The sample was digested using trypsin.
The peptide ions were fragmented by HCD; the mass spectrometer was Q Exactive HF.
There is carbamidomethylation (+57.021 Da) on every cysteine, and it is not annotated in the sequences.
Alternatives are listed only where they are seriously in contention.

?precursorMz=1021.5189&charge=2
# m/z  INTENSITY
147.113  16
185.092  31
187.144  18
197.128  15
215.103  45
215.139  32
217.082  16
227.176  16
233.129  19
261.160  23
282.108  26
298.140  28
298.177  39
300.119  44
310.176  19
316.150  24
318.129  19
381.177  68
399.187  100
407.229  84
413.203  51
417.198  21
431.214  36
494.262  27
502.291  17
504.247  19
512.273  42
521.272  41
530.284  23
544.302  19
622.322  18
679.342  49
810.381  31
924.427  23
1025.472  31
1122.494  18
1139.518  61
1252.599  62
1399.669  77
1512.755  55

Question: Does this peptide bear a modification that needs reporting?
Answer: No, nothing to report.

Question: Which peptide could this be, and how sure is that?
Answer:
1. VDTTILFLNTNMGTNPYK - 0.99

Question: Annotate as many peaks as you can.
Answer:
147.113,y1
310.176,y2
407.229,y3
521.272,y4
622.322,y5
679.342,y6
810.381,y7
924.427,y8
1025.472,y9
1139.518,y10
1252.599,y11
1399.669,y12
1512.755,y13
215.103,b2
316.150,b3
417.198,b4
530.284,b5
504.247,y4-17
1122.494,y10-17
298.140,b3-18
399.187,b4-18
512.273,b5-18
502.291,a5
187.144,internal TI-28
197.128,internal TI-18
215.139,internal TI
217.082,internal DT
227.176,internal IL
261.160,internal LF
300.119,internal DTT-18
318.129,internal DTT
431.214,internal DTTI

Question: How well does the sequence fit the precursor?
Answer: Since the calculated m/z is 1021.5168, the error works out to +2.1 ppm.

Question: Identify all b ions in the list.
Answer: b2, b3, b4 and b5.